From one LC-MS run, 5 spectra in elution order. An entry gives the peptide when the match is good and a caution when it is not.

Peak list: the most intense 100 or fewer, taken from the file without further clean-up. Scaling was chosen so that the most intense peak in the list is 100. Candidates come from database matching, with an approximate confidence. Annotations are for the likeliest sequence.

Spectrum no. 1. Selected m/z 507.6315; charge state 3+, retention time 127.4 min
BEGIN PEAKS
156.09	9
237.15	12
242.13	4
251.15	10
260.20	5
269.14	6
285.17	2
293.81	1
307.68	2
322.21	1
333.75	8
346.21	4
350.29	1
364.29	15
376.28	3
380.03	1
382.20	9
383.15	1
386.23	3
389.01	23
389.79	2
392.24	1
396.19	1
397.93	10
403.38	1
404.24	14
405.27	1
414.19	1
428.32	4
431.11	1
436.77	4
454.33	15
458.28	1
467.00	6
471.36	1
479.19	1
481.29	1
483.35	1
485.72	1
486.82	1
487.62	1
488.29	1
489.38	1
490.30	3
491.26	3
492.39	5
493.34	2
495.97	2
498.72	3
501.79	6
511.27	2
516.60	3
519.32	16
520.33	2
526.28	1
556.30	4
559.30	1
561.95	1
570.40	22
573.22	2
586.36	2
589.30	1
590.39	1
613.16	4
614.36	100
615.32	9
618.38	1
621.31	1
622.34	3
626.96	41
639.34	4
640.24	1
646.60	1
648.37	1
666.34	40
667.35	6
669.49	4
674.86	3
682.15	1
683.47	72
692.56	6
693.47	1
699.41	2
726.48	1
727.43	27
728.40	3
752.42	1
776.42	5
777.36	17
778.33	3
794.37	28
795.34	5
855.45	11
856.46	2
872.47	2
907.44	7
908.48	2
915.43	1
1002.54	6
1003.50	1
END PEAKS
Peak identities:
156.09,y1
269.14,y2
382.20,y3
519.32,y4
260.20,y4(2+)
666.34,y5
333.75,y5(2+)
794.37,y6
397.93,y6(2+)
907.44,y7
454.33,y7(2+)
404.24,b2
614.36,b4
727.43,b5
855.45,b6
428.32,b6(2+)
1002.54,b7
570.40,b8(2+)
626.96,b9(2+)
683.47,b10(2+)
777.36,y6-NH3
386.23,b2-H2O
376.28,a2
586.36,a4
251.15,y2-H2O or b3(2+)
364.29,b5(2+) or y3-H2O
383.15,y3+i
405.27,b2+i
520.33,y4+i
615.32,b4+i
667.35,y5+i
728.40,b5+i
778.33,y6-NH3+i
795.34,y6+i
856.46,b6+i
908.48,y7+i
1003.50,b7+i
Peptide call: (+229.16)-SSPLIQFHLLH 0.99

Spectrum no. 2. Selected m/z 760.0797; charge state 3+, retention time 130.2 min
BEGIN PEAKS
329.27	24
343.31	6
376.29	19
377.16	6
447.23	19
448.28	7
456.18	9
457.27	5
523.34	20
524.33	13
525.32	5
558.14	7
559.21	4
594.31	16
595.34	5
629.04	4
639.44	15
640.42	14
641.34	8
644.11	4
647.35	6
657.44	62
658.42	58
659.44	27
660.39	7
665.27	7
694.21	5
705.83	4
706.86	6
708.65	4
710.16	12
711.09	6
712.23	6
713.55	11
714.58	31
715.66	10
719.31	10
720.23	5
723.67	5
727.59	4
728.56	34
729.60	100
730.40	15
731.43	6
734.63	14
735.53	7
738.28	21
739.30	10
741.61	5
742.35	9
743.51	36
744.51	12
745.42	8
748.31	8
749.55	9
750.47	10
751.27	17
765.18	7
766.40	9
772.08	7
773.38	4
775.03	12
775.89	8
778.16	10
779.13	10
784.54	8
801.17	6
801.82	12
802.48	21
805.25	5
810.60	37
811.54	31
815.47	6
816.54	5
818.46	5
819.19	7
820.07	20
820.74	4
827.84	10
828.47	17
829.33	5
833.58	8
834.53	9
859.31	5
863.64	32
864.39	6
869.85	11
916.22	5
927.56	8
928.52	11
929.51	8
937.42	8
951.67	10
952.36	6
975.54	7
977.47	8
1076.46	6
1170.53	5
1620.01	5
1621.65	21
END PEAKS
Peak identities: no assignments
Peptide call: unidentified

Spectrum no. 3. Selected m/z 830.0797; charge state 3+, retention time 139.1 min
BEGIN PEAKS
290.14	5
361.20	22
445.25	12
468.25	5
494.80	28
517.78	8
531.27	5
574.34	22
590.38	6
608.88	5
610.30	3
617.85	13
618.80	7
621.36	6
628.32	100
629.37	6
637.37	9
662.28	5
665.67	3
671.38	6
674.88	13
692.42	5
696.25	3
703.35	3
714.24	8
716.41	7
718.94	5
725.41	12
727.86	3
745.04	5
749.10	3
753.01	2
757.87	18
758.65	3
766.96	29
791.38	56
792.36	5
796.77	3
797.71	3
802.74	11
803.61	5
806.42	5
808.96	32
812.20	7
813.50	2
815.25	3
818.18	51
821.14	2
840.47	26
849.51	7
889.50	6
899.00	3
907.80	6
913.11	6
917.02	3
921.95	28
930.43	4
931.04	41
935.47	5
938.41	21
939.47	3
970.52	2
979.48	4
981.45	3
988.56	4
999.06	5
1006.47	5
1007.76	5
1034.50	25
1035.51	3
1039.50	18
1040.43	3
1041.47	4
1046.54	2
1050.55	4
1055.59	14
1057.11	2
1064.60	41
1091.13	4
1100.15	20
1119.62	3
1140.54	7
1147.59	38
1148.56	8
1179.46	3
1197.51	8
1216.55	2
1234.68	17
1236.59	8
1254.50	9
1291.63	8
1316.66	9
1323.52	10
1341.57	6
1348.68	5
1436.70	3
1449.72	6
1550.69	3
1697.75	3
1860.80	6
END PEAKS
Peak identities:
290.14,y2
361.20,y3
531.27,y5
628.32,y6
791.38,y7
938.41,y8
1039.50,y9
1140.54,y10
1197.51,y11
1254.50,y12
1341.57,y13
671.38,y13(2+)
727.86,y14(2+)
899.00,y17(2+)
621.36,b3
692.42,b4
806.42,b5
935.47,b6
1034.50,b7
1147.59,b8
574.34,b8(2+)
1234.68,b9
617.85,b9(2+)
1291.63,b10
1348.68,b11
674.88,b11(2+)
1449.72,b12
725.41,b12(2+)
1550.69,b13
1697.75,b14
849.51,b14(2+)
1860.80,b15
931.04,b15(2+)
979.48,b16(2+)
1064.60,b18(2+)
1100.15,b19(2+)
610.30,y6-H2O
1236.59,y12-H2O
1436.70,y14-H2O
1216.55,b9-H2O
637.37,b10-H2O(2+)
716.41,b12-H2O(2+)
766.96,b13-H2O(2+)
840.47,b14-H2O(2+)
921.95,b15-H2O(2+)
970.52,b16-H2O(2+)
999.06,b17-H2O(2+)
1055.59,b18-H2O(2+)
1119.62,a8
629.37,y6+i
792.36,y7+i
939.47,y8+i
1035.51,b7+i
1040.43,y9+i
1148.56,b8+i
Peptide call: (+229.16)-DLYANT(+27.99)VLSGGTTM(+15.99)YPGIADR 0.90

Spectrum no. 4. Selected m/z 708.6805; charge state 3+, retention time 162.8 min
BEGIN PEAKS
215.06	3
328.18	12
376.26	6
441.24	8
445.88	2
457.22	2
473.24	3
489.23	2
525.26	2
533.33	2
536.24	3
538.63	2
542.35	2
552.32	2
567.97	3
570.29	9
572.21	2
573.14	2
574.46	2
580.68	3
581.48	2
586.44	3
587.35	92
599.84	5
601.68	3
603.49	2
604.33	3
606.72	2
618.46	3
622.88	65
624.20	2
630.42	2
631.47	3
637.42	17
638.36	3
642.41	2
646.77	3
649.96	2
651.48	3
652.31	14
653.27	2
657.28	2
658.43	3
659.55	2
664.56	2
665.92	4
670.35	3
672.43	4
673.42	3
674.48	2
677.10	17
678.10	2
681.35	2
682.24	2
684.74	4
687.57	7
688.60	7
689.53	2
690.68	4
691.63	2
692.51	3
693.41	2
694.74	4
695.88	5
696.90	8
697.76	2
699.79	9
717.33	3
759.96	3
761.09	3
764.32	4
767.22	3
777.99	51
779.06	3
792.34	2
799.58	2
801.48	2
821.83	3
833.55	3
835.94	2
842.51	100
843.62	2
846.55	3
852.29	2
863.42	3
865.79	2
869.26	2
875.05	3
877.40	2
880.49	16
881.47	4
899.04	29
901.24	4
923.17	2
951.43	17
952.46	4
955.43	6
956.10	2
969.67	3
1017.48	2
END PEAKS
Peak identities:
376.26,y1
536.24,y2
587.35,y7(2+)
622.88,y8(2+)
777.99,y10(2+)
842.51,y11(2+)
899.04,y12(2+)
637.42,y13(3+)
215.06,b2
328.18,b3
441.24,b4
570.29,b5
717.33,b6
880.49,b7
951.43,b8
552.32,b5-H2O
881.47,b7+i
952.46,b8+i
Peptide call: DVLIEFYAPWC(+57.02)GHC(+57.02)K(+229.16) 0.99

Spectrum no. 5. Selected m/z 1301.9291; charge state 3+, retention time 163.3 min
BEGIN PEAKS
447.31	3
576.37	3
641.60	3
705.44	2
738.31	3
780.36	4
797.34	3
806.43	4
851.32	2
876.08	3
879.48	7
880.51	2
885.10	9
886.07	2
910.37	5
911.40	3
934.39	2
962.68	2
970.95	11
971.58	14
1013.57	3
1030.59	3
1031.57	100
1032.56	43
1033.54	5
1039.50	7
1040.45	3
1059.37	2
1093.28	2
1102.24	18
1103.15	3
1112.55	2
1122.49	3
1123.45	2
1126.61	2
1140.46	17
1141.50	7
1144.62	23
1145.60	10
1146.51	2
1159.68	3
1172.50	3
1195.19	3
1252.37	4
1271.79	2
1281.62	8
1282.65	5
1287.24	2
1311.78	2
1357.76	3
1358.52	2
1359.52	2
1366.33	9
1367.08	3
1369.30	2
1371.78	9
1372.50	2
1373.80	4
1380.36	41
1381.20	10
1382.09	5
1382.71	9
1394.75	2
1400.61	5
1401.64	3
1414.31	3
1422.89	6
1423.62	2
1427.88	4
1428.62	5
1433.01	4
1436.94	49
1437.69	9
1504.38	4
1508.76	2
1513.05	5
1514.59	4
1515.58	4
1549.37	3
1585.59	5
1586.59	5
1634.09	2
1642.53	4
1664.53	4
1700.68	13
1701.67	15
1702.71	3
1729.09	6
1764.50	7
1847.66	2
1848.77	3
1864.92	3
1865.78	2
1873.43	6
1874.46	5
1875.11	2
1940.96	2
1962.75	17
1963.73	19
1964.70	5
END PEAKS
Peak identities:
447.31,y2
576.37,y3
705.44,y4
806.43,y5
934.39,y6
1031.57,y7
1144.62,y8
1281.62,y9
1394.75,y10
1508.76,y11
885.10,y13(2+)
1940.96,y15
970.95,y15(2+)
1102.24,y17(2+)
1159.68,y18(2+)
1195.19,y19(2+)
1382.71,y22(2+)
1513.05,y24(2+)
780.36,b4
879.48,b5
1039.50,b6
1140.46,b7
1400.61,b9
1515.58,b10
1701.67,b12
1380.36,b21(2+)
1436.94,b22(2+)
1013.57,y7-H2O
1122.49,b7-H2O
1059.37,b16-H2O(2+)
1371.78,b21-H2O(2+)
880.51,b5+i
1032.56,y7+i
1040.45,b6+i
1141.50,b7+i
1145.60,y8+i
1282.65,y9+i
1401.64,b9+i
1702.71,b12+i
Peptide call: (+229.16)-FNEC(+57.02)VC(+57.02)TPYN(+0.98)ADFDGDEMNLHLPQTEEAK(+229.16) 0.55; alternatively (+229.16)-FNEC(+57.02)VC(+57.02)TPYNADFDGDEMNLHLPQTEEAK(+229.16) selected as M+1 0.35
Either deamidation, or the instrument picked a heavier isotope.

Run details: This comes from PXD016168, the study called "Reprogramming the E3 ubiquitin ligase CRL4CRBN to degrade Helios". Taxon: Homo sapiens. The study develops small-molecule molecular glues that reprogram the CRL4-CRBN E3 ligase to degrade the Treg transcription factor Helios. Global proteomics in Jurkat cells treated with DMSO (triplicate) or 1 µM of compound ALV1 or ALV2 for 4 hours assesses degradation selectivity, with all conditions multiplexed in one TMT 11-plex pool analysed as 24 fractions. Recorded for this sample: run type: fraction series; strain: Jurkat; material: cells; health: T-cell acute lymphoblastic leukemia cell line; time: 4 hours; tmt channels: vehicle (DMSO) x3, ALV1 1 µM, ALV2 1 µM; fraction: 5. The sample was digested using trypsin. Which instrument and fragmentation? Orbitrap Fusion Lumos and CID. Expect fragment mass errors of up to 0.5 m/z.